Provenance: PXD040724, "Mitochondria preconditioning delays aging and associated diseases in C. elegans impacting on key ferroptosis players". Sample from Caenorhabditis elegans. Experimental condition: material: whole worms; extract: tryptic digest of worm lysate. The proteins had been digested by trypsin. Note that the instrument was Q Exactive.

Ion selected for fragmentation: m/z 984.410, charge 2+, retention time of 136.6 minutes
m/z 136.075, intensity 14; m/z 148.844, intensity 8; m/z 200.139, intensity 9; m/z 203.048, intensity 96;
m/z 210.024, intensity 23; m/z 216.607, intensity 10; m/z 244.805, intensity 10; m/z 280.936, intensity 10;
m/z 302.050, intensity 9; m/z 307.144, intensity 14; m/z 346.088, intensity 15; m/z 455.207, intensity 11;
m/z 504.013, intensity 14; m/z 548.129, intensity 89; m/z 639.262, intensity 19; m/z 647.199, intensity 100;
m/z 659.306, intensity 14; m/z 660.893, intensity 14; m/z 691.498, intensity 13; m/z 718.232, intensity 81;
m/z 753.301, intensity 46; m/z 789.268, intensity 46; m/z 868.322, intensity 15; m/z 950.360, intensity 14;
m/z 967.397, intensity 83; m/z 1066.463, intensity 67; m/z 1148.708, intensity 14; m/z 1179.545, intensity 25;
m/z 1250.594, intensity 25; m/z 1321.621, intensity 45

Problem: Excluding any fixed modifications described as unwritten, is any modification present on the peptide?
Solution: Yes, specifically acetylation on the N-terminus, carbamidomethylation on C1 and carbamidomethylation on C17.

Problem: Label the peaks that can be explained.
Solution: 203.05 (b1), 307.14 (y2), 346.09 (internal DDD), 548.13 (b4), 639.26 (y6), 647.20 (b5), 718.23 (b6), 753.30 (y7), 789.27 (b7), 868.32 (y8), 950.36 (y9-NH3), 967.40 (y9), 1066.46 (y10), 1179.55 (y11), 1250.59 (y12), 1321.62 (y13)

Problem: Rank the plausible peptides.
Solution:
#1 [+42.0106]-C[+57.0215]DDDVAALVVDNGSGMC[+57.0215]K (0.99)

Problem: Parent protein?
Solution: Actin-2 (act-2, P10984), residues 2 to 19.

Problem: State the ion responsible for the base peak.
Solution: The peak at m/z 647.199 is the ion b5, which here means the first 5 residues (CDDDV), charge 1+.